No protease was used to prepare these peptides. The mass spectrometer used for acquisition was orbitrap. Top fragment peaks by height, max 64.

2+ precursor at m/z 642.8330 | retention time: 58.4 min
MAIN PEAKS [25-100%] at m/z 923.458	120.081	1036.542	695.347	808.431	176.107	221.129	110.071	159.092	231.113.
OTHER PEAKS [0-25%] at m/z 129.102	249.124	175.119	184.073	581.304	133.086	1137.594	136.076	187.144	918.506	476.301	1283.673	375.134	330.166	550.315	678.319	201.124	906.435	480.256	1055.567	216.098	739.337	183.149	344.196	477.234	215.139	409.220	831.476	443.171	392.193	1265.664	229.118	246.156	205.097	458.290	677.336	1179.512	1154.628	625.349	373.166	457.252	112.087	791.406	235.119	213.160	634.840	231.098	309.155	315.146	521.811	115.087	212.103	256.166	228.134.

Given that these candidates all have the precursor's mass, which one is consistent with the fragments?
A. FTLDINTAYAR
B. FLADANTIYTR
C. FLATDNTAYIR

A - FTLDINTAYAR.

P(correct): 0.99
Peak labels: imm R-NH3 at 112.087 | imm F at 120.081 | imm Y at 136.076 | y1 at 175.119 | internal-TL-CO at 187.144 | internal-LD-CO at 201.124 | internal-TL at 215.139 | internal-NT at 216.098 | a2 at 221.129 | internal-IN at 228.134 | internal-LD at 229.118 | b2-H2O at 231.113 | y2 at 246.156 | b2 at 249.124 | internal-TLD at 330.166 | b3-H2O at 344.196 | y3-NH3 at 392.193 | y3 at 409.220 | b4 at 477.234 | y4 at 480.256 | y5 at 581.304 | y6-H2O at 677.336 | y6-NH3 at 678.319 | y6 at 695.347 | y7-NH3 at 791.406 | y7 at 808.431 | y8-NH3 at 906.435 | y8 at 923.458 | y9 at 1036.542 | y10 at 1137.594